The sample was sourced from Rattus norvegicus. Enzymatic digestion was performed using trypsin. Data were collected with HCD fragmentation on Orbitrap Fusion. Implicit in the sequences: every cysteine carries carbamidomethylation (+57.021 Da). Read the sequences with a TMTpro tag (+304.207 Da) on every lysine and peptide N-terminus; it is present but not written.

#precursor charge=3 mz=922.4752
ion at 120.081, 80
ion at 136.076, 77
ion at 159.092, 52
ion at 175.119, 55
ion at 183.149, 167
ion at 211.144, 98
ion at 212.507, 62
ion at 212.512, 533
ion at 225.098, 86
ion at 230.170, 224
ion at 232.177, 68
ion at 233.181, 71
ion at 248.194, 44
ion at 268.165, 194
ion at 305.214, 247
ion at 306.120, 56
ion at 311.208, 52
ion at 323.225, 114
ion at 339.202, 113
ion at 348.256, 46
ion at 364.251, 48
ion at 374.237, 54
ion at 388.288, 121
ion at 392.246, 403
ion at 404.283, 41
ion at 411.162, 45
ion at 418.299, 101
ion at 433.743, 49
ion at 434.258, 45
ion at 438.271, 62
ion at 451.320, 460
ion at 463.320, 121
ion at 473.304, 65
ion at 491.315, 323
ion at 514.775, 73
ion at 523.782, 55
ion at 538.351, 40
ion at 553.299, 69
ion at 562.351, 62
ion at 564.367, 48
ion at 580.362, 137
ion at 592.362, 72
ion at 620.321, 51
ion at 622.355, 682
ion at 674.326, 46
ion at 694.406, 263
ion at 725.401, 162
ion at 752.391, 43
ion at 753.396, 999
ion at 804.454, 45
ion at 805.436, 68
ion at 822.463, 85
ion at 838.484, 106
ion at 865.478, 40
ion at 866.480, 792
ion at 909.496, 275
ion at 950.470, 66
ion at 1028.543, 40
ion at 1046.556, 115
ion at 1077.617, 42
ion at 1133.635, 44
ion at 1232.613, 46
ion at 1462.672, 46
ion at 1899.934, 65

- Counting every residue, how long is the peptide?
  Number of residues: 20.

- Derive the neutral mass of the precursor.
  By the relation M = (m/z − 1.00728) × 3, M is 2764.404 Da.

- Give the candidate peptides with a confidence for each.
  SVMMLPLGAVDDGEHSQNEK 99%

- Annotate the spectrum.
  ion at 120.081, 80 ?
ion at 136.076, 77 ?
ion at 159.092, 52 ?
ion at 175.119, 55 ?
ion at 183.149, 167 internal LP-28
ion at 211.144, 98 internal LP
ion at 212.507, 62 ?
ion at 212.512, 533 ?
ion at 225.098, 86 internal HS
ion at 230.170, 224 ?
ion at 232.177, 68 ?
ion at 233.181, 71 ?
ion at 248.194, 44 ?
ion at 268.165, 194 internal PLG
ion at 305.214, 247 whole tag
ion at 306.120, 56 ?
ion at 311.208, 52 ?
ion at 323.225, 114 ?
ion at 339.202, 113 internal PLGA
ion at 348.256, 46 ?
ion at 364.251, 48 a1
ion at 374.237, 54 ?
ion at 388.288, 121 ?
ion at 392.246, 403 b1
ion at 404.283, 41 ?
ion at 411.162, 45 internal GEHS
ion at 418.299, 101 ?
ion at 433.743, 49 ?
ion at 434.258, 45 ?
ion at 438.271, 62 internal PLGAV
ion at 451.320, 460 y1
ion at 463.320, 121 a2
ion at 473.304, 65 b2-18
ion at 491.315, 323 b2
ion at 514.775, 73 y6-18^2
ion at 523.782, 55 y6^2
ion at 538.351, 40 ?
ion at 553.299, 69 internal PLGAVD
ion at 562.351, 62 y2-18
ion at 564.367, 48 ?
ion at 580.362, 137 y2
ion at 592.362, 72 ?
ion at 620.321, 51 ?
ion at 622.355, 682 b3
ion at 674.326, 46 y9^2
ion at 694.406, 263 y3
ion at 725.401, 162 a4
ion at 752.391, 43 ?
ion at 753.396, 999 b4
ion at 804.454, 45 y4-18
ion at 805.436, 68 y4-17
ion at 822.463, 85 y4
ion at 838.484, 106 a5
ion at 865.478, 40 ?
ion at 866.480, 792 b5
ion at 909.496, 275 y5
ion at 950.470, 66 y15^2
ion at 1028.543, 40 y6-18
ion at 1046.556, 115 y6
ion at 1077.617, 42 ?
ion at 1133.635, 44 b8
ion at 1232.613, 46 y8
ion at 1462.672, 46 y10
ion at 1899.934, 65 y15

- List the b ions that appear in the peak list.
  b1, b2, b3, b4, b5 and b8.

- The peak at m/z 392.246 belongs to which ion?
  The annotation at m/z 392.246 is b1, which stands for the first residue (S), charge 1+.

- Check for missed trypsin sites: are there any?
  None were missed.